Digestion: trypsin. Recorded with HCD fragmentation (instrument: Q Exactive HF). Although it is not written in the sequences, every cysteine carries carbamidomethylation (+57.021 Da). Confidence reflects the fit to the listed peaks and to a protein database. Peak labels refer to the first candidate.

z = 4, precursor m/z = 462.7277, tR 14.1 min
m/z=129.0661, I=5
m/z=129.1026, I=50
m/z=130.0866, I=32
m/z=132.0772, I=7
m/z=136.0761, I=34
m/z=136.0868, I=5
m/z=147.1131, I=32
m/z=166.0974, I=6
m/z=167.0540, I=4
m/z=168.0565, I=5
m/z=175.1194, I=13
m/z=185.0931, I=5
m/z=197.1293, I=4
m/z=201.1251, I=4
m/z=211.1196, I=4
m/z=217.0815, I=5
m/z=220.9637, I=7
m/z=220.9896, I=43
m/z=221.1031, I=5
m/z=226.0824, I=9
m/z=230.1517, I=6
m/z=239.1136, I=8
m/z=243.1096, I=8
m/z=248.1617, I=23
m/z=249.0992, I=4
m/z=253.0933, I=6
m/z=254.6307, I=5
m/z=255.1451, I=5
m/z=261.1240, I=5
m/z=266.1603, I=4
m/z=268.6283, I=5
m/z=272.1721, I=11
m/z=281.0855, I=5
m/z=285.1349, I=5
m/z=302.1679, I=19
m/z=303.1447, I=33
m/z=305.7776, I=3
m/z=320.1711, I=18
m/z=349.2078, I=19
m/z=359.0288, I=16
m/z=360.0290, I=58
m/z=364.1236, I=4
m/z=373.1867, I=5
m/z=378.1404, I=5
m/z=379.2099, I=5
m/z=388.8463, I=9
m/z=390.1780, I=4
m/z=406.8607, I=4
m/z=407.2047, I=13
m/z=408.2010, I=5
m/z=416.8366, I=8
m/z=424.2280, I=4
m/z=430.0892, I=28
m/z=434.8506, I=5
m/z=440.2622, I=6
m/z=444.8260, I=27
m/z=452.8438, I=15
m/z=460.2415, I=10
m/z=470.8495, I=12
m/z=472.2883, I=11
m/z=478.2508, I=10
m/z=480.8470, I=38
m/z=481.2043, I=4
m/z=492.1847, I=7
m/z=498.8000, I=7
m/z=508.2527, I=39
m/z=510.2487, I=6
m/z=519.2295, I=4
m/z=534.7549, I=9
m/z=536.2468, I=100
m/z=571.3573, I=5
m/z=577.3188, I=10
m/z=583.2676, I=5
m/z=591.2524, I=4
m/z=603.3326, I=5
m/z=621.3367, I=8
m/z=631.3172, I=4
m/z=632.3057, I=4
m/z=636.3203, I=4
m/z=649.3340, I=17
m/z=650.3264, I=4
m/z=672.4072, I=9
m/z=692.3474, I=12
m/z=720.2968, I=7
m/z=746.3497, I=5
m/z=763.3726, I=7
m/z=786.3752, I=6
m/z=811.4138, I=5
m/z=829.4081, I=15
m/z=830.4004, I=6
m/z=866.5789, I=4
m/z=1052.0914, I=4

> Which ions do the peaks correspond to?
y1+ at 147.1131, y2+ at 248.1617, y3+ at 349.2078, y4+ at 478.2508, y5+ at 577.3188, y6+ at 692.3474, y7+ at 829.4081, b2+ at 320.1711, b3+ at 407.2047, b4+ at 536.2468, b4++ at 268.6283, b5+ at 649.3340, b6+ at 763.3726, b8++ at 510.2487, y1-H2O+ at 129.1026, y1-NH3+ at 130.0866, y2-H2O+ at 230.1517, y4-H2O+ at 460.2415, y9-NH3++ at 534.7549, b2-NH3+ at 303.1447, b3-NH3+ at 390.1780, b5-H2O+ at 631.3172, b5-NH3+ at 632.3057, b6-NH3+ at 746.3497, b6-H2O++ at 373.1867, a3+ at 379.2099, a4+ at 508.2527, a5+ at 621.3367, int SE at 217.0815, int NQ at 243.1096, int HD at 253.0933, int HDVE at 481.2043, imm. Y at 136.0761

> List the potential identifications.
YRSELNQQHDVETTK
Estimated confidence: 99%

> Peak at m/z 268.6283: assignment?
m/z 268.6283 is assigned as b4++, that is, the first 4 residues (YRSE), charge 2+.

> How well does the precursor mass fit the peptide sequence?
Computed m/z 462.7275, giving +0.4 ppm error.

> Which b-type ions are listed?
b2, b3, b4, b5, b6 and b8.

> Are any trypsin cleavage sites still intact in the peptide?
Yes, 1: after R2.